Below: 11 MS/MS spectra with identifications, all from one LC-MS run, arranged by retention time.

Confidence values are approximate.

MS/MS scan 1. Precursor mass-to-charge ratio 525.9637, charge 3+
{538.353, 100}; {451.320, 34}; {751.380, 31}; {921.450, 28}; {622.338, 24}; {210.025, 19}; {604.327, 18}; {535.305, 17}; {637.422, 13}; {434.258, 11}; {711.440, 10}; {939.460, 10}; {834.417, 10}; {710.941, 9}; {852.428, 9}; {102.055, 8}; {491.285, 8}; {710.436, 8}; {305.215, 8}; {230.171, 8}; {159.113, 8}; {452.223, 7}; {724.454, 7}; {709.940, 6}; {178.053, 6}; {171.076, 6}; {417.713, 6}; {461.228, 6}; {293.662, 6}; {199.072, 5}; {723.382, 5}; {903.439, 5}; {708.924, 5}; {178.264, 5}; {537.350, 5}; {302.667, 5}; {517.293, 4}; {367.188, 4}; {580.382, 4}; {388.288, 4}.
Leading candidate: (tmtpro)-ETSETSVSK(tmtpro)
Probability: 0.99
Lower-ranked matches: none
Chemical formula: C54[13C]14H116N12[15N]4O25 | Share of listed intensity explained: 69% | Stretches of unproven order: none
Peaks accounted for:
{538.353, 100} "y2"; {451.320, 34} "y1"; {751.380, 31} "b4"; {921.450, 28} "b6-H2O"; {622.338, 24} "b3"; {210.025, 19} "unknown"; {604.327, 18} "b3-H2O"; {535.305, 17} "b2"; {637.422, 13} "y3"; {434.258, 11} "b1"; {711.440, 10} "unknown"; {939.460, 10} "b6"; {834.417, 10} "b5-H2O"; {710.941, 9} "unknown"; {852.428, 9} "b5"; {102.055, 8} "E immonium"; {491.285, 8} "unknown"; {710.436, 8} "unknown"; {305.215, 8} "intact tag"; {230.171, 8} "unknown"; {159.113, 8} "unknown"; {452.223, 7} "unknown"; {724.454, 7} "y4"; {709.940, 6} "unknown"; {178.053, 6} "unknown"; {171.076, 6} "unknown"; {417.713, 6} "unknown"; {461.228, 6} "unknown"; {293.662, 6} "unknown"; {199.072, 5} "unknown"; {723.382, 5} "a4"; {903.439, 5} "unknown"; {708.924, 5} "unknown"; {178.264, 5} "unknown"; {537.350, 5} "unknown"; {302.667, 5} "unknown"; {517.293, 4} "b2-H2O"; {367.188, 4} "unknown"; {580.382, 4} "unknown"; {388.288, 4} "unknown".

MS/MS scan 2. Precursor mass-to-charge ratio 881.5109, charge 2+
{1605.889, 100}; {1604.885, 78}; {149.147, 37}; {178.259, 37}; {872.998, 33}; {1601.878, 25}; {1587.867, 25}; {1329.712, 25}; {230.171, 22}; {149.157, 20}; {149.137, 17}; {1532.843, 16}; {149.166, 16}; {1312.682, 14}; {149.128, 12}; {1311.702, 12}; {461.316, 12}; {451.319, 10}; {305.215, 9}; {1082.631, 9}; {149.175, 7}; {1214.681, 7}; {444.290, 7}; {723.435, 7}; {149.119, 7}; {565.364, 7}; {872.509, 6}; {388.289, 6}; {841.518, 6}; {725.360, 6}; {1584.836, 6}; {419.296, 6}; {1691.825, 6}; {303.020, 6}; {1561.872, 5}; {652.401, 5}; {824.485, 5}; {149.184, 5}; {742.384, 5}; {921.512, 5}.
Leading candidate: (tmtpro)-RLSYNTASNK(tmtpro)
Probability: 0.99
Lower-ranked matches: none
Chemical formula: C64[13C]14H130N18[15N]4O23 | Share of listed intensity explained: 17% | Stretches of unproven order: L2-Y4, N5-T6
Peaks accounted for:
{1605.889, 100} "unknown"; {1604.885, 78} "unknown"; {149.147, 37} "unknown"; {178.259, 37} "unknown"; {872.998, 33} "precursor-NH3++"; {1601.878, 25} "unknown"; {1587.867, 25} "unknown"; {1329.712, 25} "unknown"; {230.171, 22} "unknown"; {149.157, 20} "unknown"; {149.137, 17} "unknown"; {1532.843, 16} "unknown"; {149.166, 16} "unknown"; {1312.682, 14} "unknown"; {149.128, 12} "unknown"; {1311.702, 12} "b9"; {461.316, 12} "b1"; {451.319, 10} "y1"; {305.215, 9} "intact tag"; {1082.631, 9} "unknown"; {149.175, 7} "unknown"; {1214.681, 7} "unknown"; {444.290, 7} "unknown"; {723.435, 7} "y4"; {149.119, 7} "unknown"; {565.364, 7} "y2"; {872.509, 6} "precursor-H2O++"; {388.289, 6} "unknown"; {841.518, 6} "unknown"; {725.360, 6} "unknown"; {1584.836, 6} "unknown"; {419.296, 6} "unknown"; {1691.825, 6} "unknown"; {303.020, 6} "unknown"; {1561.872, 5} "unknown"; {652.401, 5} "y3"; {824.485, 5} "b4"; {149.184, 5} "unknown"; {742.384, 5} "unknown"; {921.512, 5} "b5-NH3".

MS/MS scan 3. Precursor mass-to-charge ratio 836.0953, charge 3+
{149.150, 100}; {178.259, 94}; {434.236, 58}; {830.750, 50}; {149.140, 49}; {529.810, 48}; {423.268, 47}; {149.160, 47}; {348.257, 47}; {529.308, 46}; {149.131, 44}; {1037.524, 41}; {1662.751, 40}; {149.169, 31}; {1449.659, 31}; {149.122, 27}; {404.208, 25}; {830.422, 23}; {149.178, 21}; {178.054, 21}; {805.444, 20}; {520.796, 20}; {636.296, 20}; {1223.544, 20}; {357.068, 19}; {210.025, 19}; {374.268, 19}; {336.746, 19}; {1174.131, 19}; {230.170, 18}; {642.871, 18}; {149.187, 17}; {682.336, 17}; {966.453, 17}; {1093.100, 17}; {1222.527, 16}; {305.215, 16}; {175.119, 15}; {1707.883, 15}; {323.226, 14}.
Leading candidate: (tmtpro)-RLRDPDINPC(cam)LSESDASTR
Probability: 0.90
Lower-ranked matches: none
Chemical formula: C96[13C]7H173N31[15N]2O37S | Share of listed intensity explained: 33% | Stretches of unproven order: R1-D4, P5-D6, I7-N8, P9-E13, S14-D15, A16-T18
Peaks accounted for:
{149.150, 100} "unknown"; {178.259, 94} "unknown"; {434.236, 58} "y4"; {830.750, 50} "precursor-NH3+++ isotope"; {149.140, 49} "unknown"; {529.810, 48} "b6++ isotope"; {423.268, 47} "b4++"; {149.160, 47} "unknown"; {348.257, 47} "unknown"; {529.308, 46} "b6++"; {149.131, 44} "unknown"; {1037.524, 41} "unknown"; {1662.751, 40} "unknown"; {149.169, 31} "unknown"; {1449.659, 31} "y13"; {149.122, 27} "unknown"; {404.208, 25} "unknown"; {830.422, 23} "precursor-NH3+++"; {149.178, 21} "unknown"; {178.054, 21} "unknown"; {805.444, 20} "unknown"; {520.796, 20} "b6-NH3++"; {636.296, 20} "y6"; {1223.544, 20} "unknown"; {357.068, 19} "unknown"; {210.025, 19} "unknown"; {374.268, 19} "unknown"; {336.746, 19} "unknown"; {1174.131, 19} "unknown"; {230.170, 18} "unknown"; {642.871, 18} "b8++"; {149.187, 17} "unknown"; {682.336, 17} "unknown"; {966.453, 17} "unknown"; {1093.100, 17} "unknown"; {1222.527, 16} "y11"; {305.215, 16} "intact tag"; {175.119, 15} "y1"; {1707.883, 15} "unknown"; {323.226, 14} "unknown".

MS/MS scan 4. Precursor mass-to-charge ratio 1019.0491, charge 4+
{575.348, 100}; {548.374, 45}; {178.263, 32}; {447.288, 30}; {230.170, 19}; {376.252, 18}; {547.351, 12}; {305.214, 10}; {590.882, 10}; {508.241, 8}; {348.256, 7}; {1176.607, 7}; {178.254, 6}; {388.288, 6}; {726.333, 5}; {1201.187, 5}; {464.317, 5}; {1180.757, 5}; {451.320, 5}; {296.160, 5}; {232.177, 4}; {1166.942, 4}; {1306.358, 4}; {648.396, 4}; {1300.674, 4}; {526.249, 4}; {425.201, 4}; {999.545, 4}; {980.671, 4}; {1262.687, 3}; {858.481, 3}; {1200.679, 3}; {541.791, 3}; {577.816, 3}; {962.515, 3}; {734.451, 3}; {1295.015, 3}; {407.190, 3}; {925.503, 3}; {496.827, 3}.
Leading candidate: (tmtpro)-AAQPPTETAESSQAEEEK(tmtpro)DAVDEAK(tmtpro)PK(tmtpro)
Probability: 0.90
Lower-ranked matches: none
Chemical formula: C150[13C]28H290N36[15N]8O62 | Share of listed intensity explained: 69% | Stretches of unproven order: P4-E7, T8-E10, S11-A14, E15-V21, E23-A24
Peaks accounted for:
{575.348, 100} "b3"; {548.374, 45} "y2"; {178.263, 32} "unknown"; {447.288, 30} "b2"; {230.170, 19} "unknown"; {376.252, 18} "b1"; {547.351, 12} "a3"; {305.214, 10} "intact tag"; {590.882, 10} "y5++"; {508.241, 8} "unknown"; {348.256, 7} "a1"; {1176.607, 7} "unknown"; {178.254, 6} "unknown"; {388.288, 6} "unknown"; {726.333, 5} "unknown"; {1201.187, 5} "y13++ isotope"; {464.317, 5} "unknown"; {1180.757, 5} "y5"; {451.320, 5} "y1"; {296.160, 5} "int(PPT)"; {232.177, 4} "unknown"; {1166.942, 4} "y24+++"; {1306.358, 4} "unknown"; {648.396, 4} "y6++"; {1300.674, 4} "b10"; {526.249, 4} "int(PPTET)"; {425.201, 4} "int(PPTE)"; {999.545, 4} "b7"; {980.671, 4} "y3"; {1262.687, 3} "unknown"; {858.481, 3} "unknown"; {1200.679, 3} "y13++"; {541.791, 3} "unknown"; {577.816, 3} "unknown"; {962.515, 3} "unknown"; {734.451, 3} "unknown"; {1295.015, 3} "unknown"; {407.190, 3} "unknown"; {925.503, 3} "unknown"; {496.827, 3} "unknown".

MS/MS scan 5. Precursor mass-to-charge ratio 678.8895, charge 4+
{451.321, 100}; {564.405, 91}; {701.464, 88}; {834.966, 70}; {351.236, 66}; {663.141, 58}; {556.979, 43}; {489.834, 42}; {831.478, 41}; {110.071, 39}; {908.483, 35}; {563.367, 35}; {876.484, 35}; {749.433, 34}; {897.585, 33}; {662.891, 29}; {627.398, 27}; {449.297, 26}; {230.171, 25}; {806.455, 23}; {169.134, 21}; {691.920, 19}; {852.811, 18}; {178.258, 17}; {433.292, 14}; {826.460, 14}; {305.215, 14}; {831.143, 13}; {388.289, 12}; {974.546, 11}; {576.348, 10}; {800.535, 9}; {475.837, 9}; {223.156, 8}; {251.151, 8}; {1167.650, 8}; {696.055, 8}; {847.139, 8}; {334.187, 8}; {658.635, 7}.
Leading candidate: (tmtpro)-QK(tmtpro)LFQEDNGM(ox)PVHLK(tmtpro)
Probability: 0.99
Lower-ranked matches: none
Chemical formula: C103[13C]21H201N25[15N]6O33S | Share of listed intensity explained: 76% | Stretches of unproven order: Q1-K2
Peaks accounted for:
{451.321, 100} "y1"; {564.405, 91} "y2"; {701.464, 88} "y3"; {834.966, 70} "b9++"; {351.236, 66} "y3++"; {663.141, 58} "precursor-CH4SO++++ isotope"; {556.979, 43} "unknown"; {489.834, 42} "b3++"; {831.478, 41} "unknown"; {110.071, 39} "H immonium"; {908.483, 35} "b10++"; {563.367, 35} "b4++"; {876.484, 35} "unknown"; {749.433, 34} "b7++"; {897.585, 33} "y5"; {662.891, 29} "precursor-CH4SO++++"; {627.398, 27} "b5++"; {449.297, 26} "y5++"; {230.171, 25} "unknown"; {806.455, 23} "b8++"; {169.134, 21} "unknown"; {691.920, 19} "b6++"; {852.811, 18} "unknown"; {178.258, 17} "unknown"; {433.292, 14} "b2++"; {826.460, 14} "b9-NH3++"; {305.215, 14} "intact tag"; {831.143, 13} "unknown"; {388.289, 12} "unknown"; {974.546, 11} "unknown"; {576.348, 10} "unknown"; {800.535, 9} "y4"; {475.837, 9} "unknown"; {223.156, 8} "int(HL-CO)"; {251.151, 8} "int(HL)"; {1167.650, 8} "unknown"; {696.055, 8} "unknown"; {847.139, 8} "unknown"; {334.187, 8} "int(PVH)"; {658.635, 7} "unknown".

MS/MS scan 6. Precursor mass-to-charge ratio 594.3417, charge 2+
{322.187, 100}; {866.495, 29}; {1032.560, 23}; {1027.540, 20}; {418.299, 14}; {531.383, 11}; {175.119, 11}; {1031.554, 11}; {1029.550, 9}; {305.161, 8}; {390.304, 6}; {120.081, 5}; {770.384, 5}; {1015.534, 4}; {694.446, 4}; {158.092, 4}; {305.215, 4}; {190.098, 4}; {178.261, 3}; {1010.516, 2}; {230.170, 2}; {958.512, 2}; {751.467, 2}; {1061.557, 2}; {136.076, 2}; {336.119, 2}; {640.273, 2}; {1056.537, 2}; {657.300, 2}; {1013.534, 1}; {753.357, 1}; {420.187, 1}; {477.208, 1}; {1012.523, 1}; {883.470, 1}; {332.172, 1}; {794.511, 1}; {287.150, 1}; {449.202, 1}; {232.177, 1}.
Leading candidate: (tmtpro)-ILYGDFR
Probability: 0.99
Lower-ranked matches: none
Chemical formula: C50[13C]7H87N11[15N]2O14 | Share of listed intensity explained: 70% | Stretches of unproven order: none
Peaks accounted for:
{322.187, 100} "y2"; {866.495, 29} "b5"; {1032.560, 23} "unknown"; {1027.540, 20} "unknown"; {418.299, 14} "b1"; {531.383, 11} "b2"; {175.119, 11} "y1"; {1031.554, 11} "unknown"; {1029.550, 9} "unknown"; {305.161, 8} "y2-NH3"; {390.304, 6} "a1"; {120.081, 5} "F immonium"; {770.384, 5} "y6"; {1015.534, 4} "unknown"; {694.446, 4} "b3"; {158.092, 4} "y1-NH3"; {305.215, 4} "intact tag"; {190.098, 4} "unknown"; {178.261, 3} "unknown"; {1010.516, 2} "unknown"; {230.170, 2} "unknown"; {958.512, 2} "unknown"; {751.467, 2} "b4"; {1061.557, 2} "unknown"; {136.076, 2} "Y immonium"; {336.119, 2} "int(YGD)"; {640.273, 2} "y5-NH3"; {1056.537, 2} "unknown"; {657.300, 2} "y5"; {1013.534, 1} "unknown"; {753.357, 1} "y6-NH3"; {420.187, 1} "y3-NH3"; {477.208, 1} "y4-NH3"; {1012.523, 1} "unknown"; {883.470, 1} "unknown"; {332.172, 1} "unknown"; {794.511, 1} "unknown"; {287.150, 1} "unknown"; {449.202, 1} "int(LYGD)"; {232.177, 1} "unknown".

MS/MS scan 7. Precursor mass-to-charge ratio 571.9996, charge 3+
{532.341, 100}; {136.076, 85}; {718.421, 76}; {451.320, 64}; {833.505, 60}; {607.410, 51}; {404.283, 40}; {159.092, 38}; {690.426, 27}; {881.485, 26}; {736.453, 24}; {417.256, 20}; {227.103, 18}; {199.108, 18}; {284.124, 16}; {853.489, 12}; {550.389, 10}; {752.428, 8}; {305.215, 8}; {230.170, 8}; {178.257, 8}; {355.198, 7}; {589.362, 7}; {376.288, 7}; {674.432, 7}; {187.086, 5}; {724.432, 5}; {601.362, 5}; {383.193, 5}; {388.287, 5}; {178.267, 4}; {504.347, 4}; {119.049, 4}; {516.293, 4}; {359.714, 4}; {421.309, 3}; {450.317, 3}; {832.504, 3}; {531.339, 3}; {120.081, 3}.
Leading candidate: (tmtpro)-VQWYPEGVK(tmtpro)
Probability: 0.99
Lower-ranked matches: none
Chemical formula: C69[13C]14H126N14[15N]4O20 | Share of listed intensity explained: 88% | Stretches of unproven order: none
Peaks accounted for:
{532.341, 100} "b2"; {136.076, 85} "Y immonium"; {718.421, 76} "b3"; {451.320, 64} "y1"; {833.505, 60} "y5"; {607.410, 51} "y3"; {404.283, 40} "b1"; {159.092, 38} "W immonium"; {690.426, 27} "a3"; {881.485, 26} "b4"; {736.453, 24} "y4"; {417.256, 20} "y5++"; {227.103, 18} "int(PE)"; {199.108, 18} "int(PE-CO)"; {284.124, 16} "int(PEG)"; {853.489, 12} "a4"; {550.389, 10} "y2"; {752.428, 8} "unknown"; {305.215, 8} "intact tag"; {230.170, 8} "unknown"; {178.257, 8} "unknown"; {355.198, 7} "unknown"; {589.362, 7} "unknown"; {376.288, 7} "a1"; {674.432, 7} "unknown"; {187.086, 5} "unknown"; {724.432, 5} "unknown"; {601.362, 5} "unknown"; {383.193, 5} "int(PEGV)"; {388.287, 5} "unknown"; {178.267, 4} "unknown"; {504.347, 4} "a2"; {119.049, 4} "unknown"; {516.293, 4} "unknown"; {359.714, 4} "unknown"; {421.309, 3} "unknown"; {450.317, 3} "unknown"; {832.504, 3} "unknown"; {531.339, 3} "unknown"; {120.081, 3} "unknown".

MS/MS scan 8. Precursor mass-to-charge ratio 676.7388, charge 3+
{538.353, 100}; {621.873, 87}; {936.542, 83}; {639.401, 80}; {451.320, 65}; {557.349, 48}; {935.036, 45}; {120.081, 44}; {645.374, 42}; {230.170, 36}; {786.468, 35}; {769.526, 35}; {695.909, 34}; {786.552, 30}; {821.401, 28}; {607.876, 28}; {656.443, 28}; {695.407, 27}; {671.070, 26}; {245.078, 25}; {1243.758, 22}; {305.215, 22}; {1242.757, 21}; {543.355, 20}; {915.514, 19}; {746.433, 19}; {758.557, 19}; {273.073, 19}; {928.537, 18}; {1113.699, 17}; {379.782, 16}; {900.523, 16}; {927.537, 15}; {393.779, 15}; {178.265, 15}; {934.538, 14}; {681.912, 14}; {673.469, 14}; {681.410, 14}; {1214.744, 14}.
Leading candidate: (tmtpro)-RLVLPTEEFTSK(tmtpro)
Probability: 0.99
Lower-ranked matches: none
Chemical formula: C80[13C]14H156N18[15N]4O26 | Share of listed intensity explained: 59% | Stretches of unproven order: R1-V3, P5-E7
Peaks accounted for:
{538.353, 100} "y2"; {621.873, 87} "b8++"; {936.542, 83} "unknown"; {639.401, 80} "y3"; {451.320, 65} "y1"; {557.349, 48} "b7++"; {935.036, 45} "unknown"; {120.081, 44} "F immonium"; {645.374, 42} "unknown"; {230.170, 36} "unknown"; {786.468, 35} "y4"; {769.526, 35} "b4-NH3"; {695.909, 34} "b9++ isotope"; {786.552, 30} "b4"; {821.401, 28} "unknown"; {607.876, 28} "unknown"; {656.443, 28} "b3-NH3"; {695.407, 27} "b9++"; {671.070, 26} "precursor-NH3+++"; {245.078, 25} "unknown"; {1243.758, 22} "unknown"; {305.215, 22} "intact tag"; {1242.757, 21} "unknown"; {543.355, 20} "unknown"; {915.514, 19} "y5"; {746.433, 19} "unknown"; {758.557, 19} "a4"; {273.073, 19} "unknown"; {928.537, 18} "unknown"; {1113.699, 17} "b7"; {379.782, 16} "unknown"; {900.523, 16} "unknown"; {927.537, 15} "unknown"; {393.779, 15} "b4++"; {178.265, 15} "unknown"; {934.538, 14} "unknown"; {681.912, 14} "unknown"; {673.469, 14} "b3"; {681.410, 14} "unknown"; {1214.744, 14} "unknown".

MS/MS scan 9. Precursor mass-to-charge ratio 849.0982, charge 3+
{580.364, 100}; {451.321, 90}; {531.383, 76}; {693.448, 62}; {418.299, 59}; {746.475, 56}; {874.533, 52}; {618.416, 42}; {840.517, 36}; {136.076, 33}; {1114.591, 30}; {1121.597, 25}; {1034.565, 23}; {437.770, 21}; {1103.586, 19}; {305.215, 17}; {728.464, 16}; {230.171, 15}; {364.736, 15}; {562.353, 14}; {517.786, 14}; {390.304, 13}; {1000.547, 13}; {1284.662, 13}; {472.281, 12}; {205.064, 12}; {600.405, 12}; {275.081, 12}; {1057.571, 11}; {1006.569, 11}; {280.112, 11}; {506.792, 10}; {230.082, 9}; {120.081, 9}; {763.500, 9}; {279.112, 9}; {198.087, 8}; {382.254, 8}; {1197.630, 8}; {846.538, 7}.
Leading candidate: (tmtpro)-LLSQQC(cam)SYM(ox)GGC(cam)FLEK(tmtpro)
Probability: 0.99
Lower-ranked matches: none
Chemical formula: C98[13C]14H179N23[15N]4O33S3 | Share of listed intensity explained: 86% | Stretches of unproven order: none
Peaks accounted for:
{580.364, 100} "y2"; {451.321, 90} "y1"; {531.383, 76} "b2"; {693.448, 62} "y3"; {418.299, 59} "b1"; {746.475, 56} "b4"; {874.533, 52} "b5"; {618.416, 42} "b3"; {840.517, 36} "y4"; {136.076, 33} "Y immonium"; {1114.591, 30} "y7"; {1121.597, 25} "b7"; {1034.565, 23} "b6"; {437.770, 21} "unknown"; {1103.586, 19} "b7-H2O"; {305.215, 17} "intact tag"; {728.464, 16} "b4-H2O"; {230.171, 15} "unknown"; {364.736, 15} "unknown"; {562.353, 14} "y2-H2O"; {517.786, 14} "unknown"; {390.304, 13} "a1"; {1000.547, 13} "y5"; {1284.662, 13} "b8"; {472.281, 12} "unknown"; {205.064, 12} "int(M(ox)G)"; {600.405, 12} "b3-H2O"; {275.081, 12} "int(GGC(cam))"; {1057.571, 11} "y6"; {1006.569, 11} "a6"; {280.112, 11} "unknown"; {506.792, 10} "unknown"; {230.082, 9} "unknown"; {120.081, 9} "F immonium"; {763.500, 9} "unknown"; {279.112, 9} "unknown"; {198.087, 8} "unknown"; {382.254, 8} "unknown"; {1197.630, 8} "y8-CH4SO"; {846.538, 7} "a5".

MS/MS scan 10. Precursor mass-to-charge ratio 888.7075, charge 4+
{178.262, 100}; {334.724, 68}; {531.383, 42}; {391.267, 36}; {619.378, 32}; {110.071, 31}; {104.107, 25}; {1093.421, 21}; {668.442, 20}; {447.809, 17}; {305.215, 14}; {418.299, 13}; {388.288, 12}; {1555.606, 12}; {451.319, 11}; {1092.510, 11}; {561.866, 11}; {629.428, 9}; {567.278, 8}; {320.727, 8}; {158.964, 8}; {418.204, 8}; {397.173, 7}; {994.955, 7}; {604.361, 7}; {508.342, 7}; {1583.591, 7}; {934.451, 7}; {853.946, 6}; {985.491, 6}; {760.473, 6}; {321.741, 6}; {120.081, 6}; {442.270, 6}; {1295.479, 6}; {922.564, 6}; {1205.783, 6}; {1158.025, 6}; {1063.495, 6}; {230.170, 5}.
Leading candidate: (tmtpro)-LLHLLLDDMPVK(tmtpro)PYSDGEGGMEDENR
Probability: 0.90
Lower-ranked matches: none
Chemical formula: C142[13C]14H249N35[15N]4O50S2 | Share of listed intensity explained: 58% | Stretches of unproven order: L6-D7, P10-K12, P13-Y14, S15-D16, G17-D23, E24-R26
Peaks accounted for:
{178.262, 100} "unknown"; {334.724, 68} "b3++"; {531.383, 42} "b2"; {391.267, 36} "b4++"; {619.378, 32} "b8++"; {110.071, 31} "H immonium"; {104.107, 25} "unknown"; {1093.421, 21} "y10"; {668.442, 20} "b3"; {447.809, 17} "b5++"; {305.215, 14} "intact tag"; {418.299, 13} "b1"; {388.288, 12} "unknown"; {1555.606, 12} "y14"; {451.319, 11} "unknown"; {1092.510, 11} "y17++"; {561.866, 11} "b7++"; {629.428, 9} "int(PVK(tmtpro))"; {567.278, 8} "unknown"; {320.727, 8} "unknown"; {158.964, 8} "unknown"; {418.204, 8} "y3"; {397.173, 7} "unknown"; {994.955, 7} "unknown"; {604.361, 7} "unknown"; {508.342, 7} "unknown"; {1583.591, 7} "unknown"; {934.451, 7} "unknown"; {853.946, 6} "unknown"; {985.491, 6} "unknown"; {760.473, 6} "int(MPVK(tmtpro))"; {321.741, 6} "unknown"; {120.081, 6} "unknown"; {442.270, 6} "unknown"; {1295.479, 6} "y12"; {922.564, 6} "unknown"; {1205.783, 6} "unknown"; {1158.025, 6} "y18++"; {1063.495, 6} "unknown"; {230.170, 5} "unknown".

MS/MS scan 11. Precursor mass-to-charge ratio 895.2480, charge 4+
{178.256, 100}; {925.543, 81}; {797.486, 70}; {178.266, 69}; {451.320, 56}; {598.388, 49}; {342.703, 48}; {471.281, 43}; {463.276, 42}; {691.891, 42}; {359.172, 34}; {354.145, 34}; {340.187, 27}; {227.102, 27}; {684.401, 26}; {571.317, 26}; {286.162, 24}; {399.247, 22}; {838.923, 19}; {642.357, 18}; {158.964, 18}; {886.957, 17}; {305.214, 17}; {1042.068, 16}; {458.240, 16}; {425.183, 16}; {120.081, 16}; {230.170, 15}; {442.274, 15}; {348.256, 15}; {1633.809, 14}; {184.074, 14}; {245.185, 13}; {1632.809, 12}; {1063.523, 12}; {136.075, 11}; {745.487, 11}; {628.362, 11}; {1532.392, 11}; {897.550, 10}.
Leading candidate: (tmtpro)-HELLQPFNVLYEK(tmtpro)EGEFVAQFK(tmtpro)
Probability: 0.90
Lower-ranked matches: none
Chemical formula: C150[13C]21H260N32[15N]6O44 | Share of listed intensity explained: 56% | Stretches of unproven order: P6-N8, Y11-Q20
Peaks accounted for:
{178.256, 100} "unknown"; {925.543, 81} "b5"; {797.486, 70} "b4"; {178.266, 69} "unknown"; {451.320, 56} "y1"; {598.388, 49} "y2"; {342.703, 48} "b3++"; {471.281, 43} "unknown"; {463.276, 42} "b5++"; {691.891, 42} "b9++"; {359.172, 34} "int(PFN)"; {354.145, 34} "unknown"; {340.187, 27} "unknown"; {227.102, 27} "unknown"; {684.401, 26} "b3"; {571.317, 26} "b2"; {286.162, 24} "b2++"; {399.247, 22} "b4++"; {838.923, 19} "unknown"; {642.357, 18} "b8++"; {158.964, 18} "unknown"; {886.957, 17} "unknown"; {305.214, 17} "intact tag"; {1042.068, 16} "y12++"; {458.240, 16} "int(PFNV)"; {425.183, 16} "unknown"; {120.081, 16} "F immonium"; {230.170, 15} "unknown"; {442.274, 15} "b1"; {348.256, 15} "unknown"; {1633.809, 14} "unknown"; {184.074, 14} "unknown"; {245.185, 13} "unknown"; {1632.809, 12} "unknown"; {1063.523, 12} "unknown"; {136.075, 11} "Y immonium"; {745.487, 11} "unknown"; {628.362, 11} "unknown"; {1532.392, 11} "unknown"; {897.550, 10} "a5".

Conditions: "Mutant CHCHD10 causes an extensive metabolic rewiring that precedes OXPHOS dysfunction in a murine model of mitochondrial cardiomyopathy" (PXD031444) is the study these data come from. Species: Mus musculus. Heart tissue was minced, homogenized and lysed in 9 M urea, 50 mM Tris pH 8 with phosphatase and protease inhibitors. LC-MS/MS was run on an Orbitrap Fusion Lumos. Recorded for this sample: material: heart. The proteins had been digested by trypsin. MS2 spectra: HCD, acquired on Orbitrap Fusion Lumos.